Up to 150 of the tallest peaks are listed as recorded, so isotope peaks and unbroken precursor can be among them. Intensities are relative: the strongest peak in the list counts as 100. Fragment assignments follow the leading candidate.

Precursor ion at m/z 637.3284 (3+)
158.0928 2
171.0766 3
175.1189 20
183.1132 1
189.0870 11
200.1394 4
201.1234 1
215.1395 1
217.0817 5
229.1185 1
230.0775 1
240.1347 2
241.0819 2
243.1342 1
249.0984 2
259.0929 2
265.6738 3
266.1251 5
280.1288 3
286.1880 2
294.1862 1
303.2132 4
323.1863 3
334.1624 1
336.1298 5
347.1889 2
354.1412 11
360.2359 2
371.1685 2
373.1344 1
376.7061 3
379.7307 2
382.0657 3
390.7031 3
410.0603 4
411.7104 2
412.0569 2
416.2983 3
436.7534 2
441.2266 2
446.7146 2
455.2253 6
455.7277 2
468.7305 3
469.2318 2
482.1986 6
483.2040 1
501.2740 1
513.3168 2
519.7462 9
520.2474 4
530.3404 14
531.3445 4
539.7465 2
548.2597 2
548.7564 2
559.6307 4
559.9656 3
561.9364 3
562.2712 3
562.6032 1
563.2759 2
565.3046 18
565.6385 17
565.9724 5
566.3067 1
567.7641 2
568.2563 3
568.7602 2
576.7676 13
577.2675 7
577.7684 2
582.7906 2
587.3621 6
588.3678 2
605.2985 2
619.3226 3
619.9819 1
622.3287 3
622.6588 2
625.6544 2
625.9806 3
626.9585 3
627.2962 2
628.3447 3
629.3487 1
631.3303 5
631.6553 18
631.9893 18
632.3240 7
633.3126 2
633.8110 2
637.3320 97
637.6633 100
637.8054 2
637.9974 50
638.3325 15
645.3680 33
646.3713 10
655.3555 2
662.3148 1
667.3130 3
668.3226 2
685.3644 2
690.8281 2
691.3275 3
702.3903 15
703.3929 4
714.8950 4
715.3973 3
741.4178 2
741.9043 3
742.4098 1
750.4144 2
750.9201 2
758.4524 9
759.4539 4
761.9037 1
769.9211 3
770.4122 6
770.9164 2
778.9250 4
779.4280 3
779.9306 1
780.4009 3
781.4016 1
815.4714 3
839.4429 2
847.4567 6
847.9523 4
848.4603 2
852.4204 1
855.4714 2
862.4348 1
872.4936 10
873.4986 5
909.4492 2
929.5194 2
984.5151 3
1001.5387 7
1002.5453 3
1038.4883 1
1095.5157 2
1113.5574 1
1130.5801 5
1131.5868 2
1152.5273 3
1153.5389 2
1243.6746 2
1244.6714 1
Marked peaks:
m/z 175.1189: y1 +R
m/z 303.2132: y2 +K
m/z 416.2983: y3 +I
m/z 530.3404: y4 +N
m/z 265.6738: y4^2
m/z 645.3680: y5 +D
m/z 323.1863: y5^2
m/z 758.4524: y6 +I
m/z 379.7307: y6^2
m/z 872.4936: y7 +N
m/z 436.7534: y7^2
m/z 1001.5387: y8 +E
m/z 501.2740: y8^2
m/z 1130.5801: y9 +E
m/z 1243.6746: y10 +L
m/z 622.3287: y10^2
m/z 714.8950: y11^2 +K[Carbamidomethyl]
m/z 778.9250: y12^2 +Q
m/z 847.4567: y13^2 +H
m/z 565.3046: y13^3
m/z 217.0817: b2 +SE
m/z 354.1412: b3 +H
m/z 482.1986: b4 +Q
m/z 667.3130: b5 +K[Carbamidomethyl]
m/z 334.1624: b5^2
m/z 780.4009: b6 +L
m/z 390.7031: b6^2
m/z 909.4492: b7 +E
m/z 455.2253: b7^2
m/z 1038.4883: b8 +E
m/z 519.7462: b8^2
m/z 1152.5273: b9 +N
m/z 576.7676: b9^2
m/z 633.3126: b10^2 +I
m/z 690.8281: b11^2 +D
m/z 158.0928: y1-NH3
m/z 286.1880: y2-NH3
m/z 200.1394: y3-NH3^2
m/z 513.3168: y4-NH3
m/z 628.3447: y5-NH3
m/z 741.4178: y6-NH3
m/z 855.4714: y7-NH3
m/z 984.5151: y8-NH3
m/z 1113.5574: y9-NH3
m/z 769.9211: y12-H2O^2
m/z 770.4122: y12-NH3^2
m/z 336.1298: b3-H2O
m/z 446.7146: b7-NH3^2
m/z 567.7641: b9-H2O^2
m/z 568.2563: b9-NH3^2
m/z 189.0870: a2
m/z 631.3303: precursor-H2O^3
m/z 631.6553: precursor-NH3^3
m/z 637.3320: precursor^3
m/z 201.1234: ID-CO internal
m/z 215.1395: LE-CO internal
m/z 229.1185: ID internal
m/z 230.0775: DN internal
m/z 241.0819: EE-H2O internal
m/z 243.1342: LE internal
m/z 259.0929: EE internal
m/z 266.1251: HQ internal
m/z 373.1344: EEN internal
m/z 455.7277: b7^2 13C
m/z 483.2040: b4 13C
m/z 520.2474: b8^2 13C
m/z 531.3445: y4 13C
m/z 565.6385: y13^3 13C
m/z 565.9724: y13^3 13C2
m/z 566.3067: y13^3 13C3
m/z 568.7602: b9-NH3^2 13C
m/z 577.2675: b9^2 13C
m/z 577.7684: b9^2 13C2
m/z 629.3487: y5-NH3 13C
m/z 631.9893: precursor-NH3^3 13C
m/z 632.3240: precursor-NH3^3 13C2
m/z 633.8110: b10^2 13C
m/z 637.6633: precursor^3 13C
m/z 637.9974: precursor^3 13C2
m/z 638.3325: precursor^3 13C3
m/z 646.3713: y5 13C
m/z 668.3226: b5 13C
m/z 691.3275: b11^2 13C
m/z 715.3973: y11^2 13C
m/z 759.4539: y6 13C
m/z 770.9164: y12-NH3^2 13C
m/z 779.4280: y12^2 13C
m/z 779.9306: y12^2 13C2
m/z 781.4016: b6 13C
m/z 847.9523: y13^2 13C
m/z 848.4603: y13^2 13C2
m/z 873.4986: y7 13C
m/z 1002.5453: y8 13C
m/z 1131.5868: y9 13C
m/z 1153.5389: b9 13C
m/z 1244.6714: y10 13C
First choice: SEHQK[Carbamidomethyl]LEENIDNIKR
Est. probability: 90%
Formula: C79H132N26O29
Share of listed intensity explained: 83%
Bonds covered: 13 of 14
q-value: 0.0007
Organism: Homo sapiens
Neutral mass: 1908.963 Da
Order taken from the database: S1-E2

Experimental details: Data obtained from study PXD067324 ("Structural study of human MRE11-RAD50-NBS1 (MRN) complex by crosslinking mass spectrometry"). The biological source of the sample is Homo sapiens. Proteins were cut into peptides with trypsin. These spectra were measured on Orbitrap Exploris 480. Processing: isotope clusters collapsed and converted to charge 1; other peaks left as measured.